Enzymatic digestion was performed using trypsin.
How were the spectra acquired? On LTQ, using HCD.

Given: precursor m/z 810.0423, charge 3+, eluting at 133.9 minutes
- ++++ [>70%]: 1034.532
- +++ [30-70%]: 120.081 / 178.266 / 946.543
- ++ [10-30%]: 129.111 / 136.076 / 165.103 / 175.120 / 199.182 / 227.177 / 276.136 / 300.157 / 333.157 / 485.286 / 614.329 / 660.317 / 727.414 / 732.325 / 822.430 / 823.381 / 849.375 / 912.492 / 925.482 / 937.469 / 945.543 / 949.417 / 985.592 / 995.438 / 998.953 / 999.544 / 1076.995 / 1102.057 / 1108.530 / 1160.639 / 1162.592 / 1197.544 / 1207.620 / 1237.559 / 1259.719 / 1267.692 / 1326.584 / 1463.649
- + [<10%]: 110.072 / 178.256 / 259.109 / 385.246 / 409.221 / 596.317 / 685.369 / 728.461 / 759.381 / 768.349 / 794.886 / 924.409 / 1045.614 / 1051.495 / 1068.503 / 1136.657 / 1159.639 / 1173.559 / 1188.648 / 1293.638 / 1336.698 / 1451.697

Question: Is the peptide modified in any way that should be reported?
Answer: No reportable modification.

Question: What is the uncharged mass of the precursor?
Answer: M = (m/z − 1.00728) × 3 = 2427.105 Da.

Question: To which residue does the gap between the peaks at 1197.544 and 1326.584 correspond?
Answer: The spacing of 129.040 matches glutamate (E), whose residue mass is 129.043.

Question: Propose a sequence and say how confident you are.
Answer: FQGVVAEYAHEEMDHYIAYR
Reliability: firm
Competing matches: -

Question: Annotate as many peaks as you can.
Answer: 110.07 is immonium H | 120.08 is immonium F | 136.08 is immonium Y | 175.12 is y1 | 259.11 is b2-NH3 | 276.14 is b2 | 300.16 is internal VAE | 333.16 is b3 | 409.22 is y3 | 685.37 is y5 | 732.33 is y11 2+ | 822.43 is y6 | 849.38 is y13 2+ | 949.42 is y15 2+ | 998.95 is y16 2+ | 1068.50 is y8 | 1077.00 is y18 2+ | 1197.54 is y9 | 1326.58 is y10 | 1463.65 is y11

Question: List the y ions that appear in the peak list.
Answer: y1, y3, y5, y6, y8, y9, y10, y11, y13, y15, y16 and y18.

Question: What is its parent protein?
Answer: Thiaminase-2/PQQC domain-containing protein (RHE_PF00103, Q2JZJ0), residues 162 to 181.

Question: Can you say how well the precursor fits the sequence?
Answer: The calculated m/z is 810.0391, so the error is +4.0 ppm.

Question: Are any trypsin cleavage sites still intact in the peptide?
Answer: No, none.